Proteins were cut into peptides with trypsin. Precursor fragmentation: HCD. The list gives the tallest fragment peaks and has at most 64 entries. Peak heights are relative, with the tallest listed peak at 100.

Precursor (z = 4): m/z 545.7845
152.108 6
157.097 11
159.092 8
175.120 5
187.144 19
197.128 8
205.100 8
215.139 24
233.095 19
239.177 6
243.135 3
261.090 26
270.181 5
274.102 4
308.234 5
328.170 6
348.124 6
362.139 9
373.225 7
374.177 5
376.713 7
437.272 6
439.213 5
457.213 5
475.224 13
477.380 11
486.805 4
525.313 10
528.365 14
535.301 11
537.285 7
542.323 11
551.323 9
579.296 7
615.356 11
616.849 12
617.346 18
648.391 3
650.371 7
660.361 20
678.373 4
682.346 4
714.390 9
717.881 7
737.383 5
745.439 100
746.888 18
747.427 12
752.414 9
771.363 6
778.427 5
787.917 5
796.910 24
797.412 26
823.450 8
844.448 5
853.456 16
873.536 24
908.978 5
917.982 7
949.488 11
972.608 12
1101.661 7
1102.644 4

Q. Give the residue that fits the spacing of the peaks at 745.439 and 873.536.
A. For a gap of 128.097, the match is lysine (K), with residue mass 128.095.

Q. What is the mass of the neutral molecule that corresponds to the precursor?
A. 2179.109 Da [(m/z − 1.00728) × 4].

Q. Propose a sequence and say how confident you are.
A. LTMELTGDSMEVKPIMTRK (prob. 99%)

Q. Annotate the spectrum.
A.
745.439 y6
797.412 y14++ 13C
261.090 internal-ME
873.536 y7
796.910 y14++
215.139 b2
660.361 y11++
187.144 a2
233.095 internal-TM
617.346 y10++ 13C
853.456 y15++
475.224 b4
616.849 y10++
972.608 y8
535.301 y4
542.323 y9-H2O++
362.139 internal-TME
551.323 y9++
205.100 internal-TM-CO
197.128 b2-H2O
373.225 y6++
917.982 y16++
1101.661 y9
717.881 y12++
152.108 y2++
328.170 b3-H2O
348.124 internal-SME
437.272 y7++
908.978 y16-H2O++
374.177 internal-MEL
457.213 b4-H2O
844.448 y15-H2O++
737.383 y13-H2O++
787.917 y14-H2O++
274.102 internal-TGD
486.805 y8++
243.135 internal-EL
648.391 y5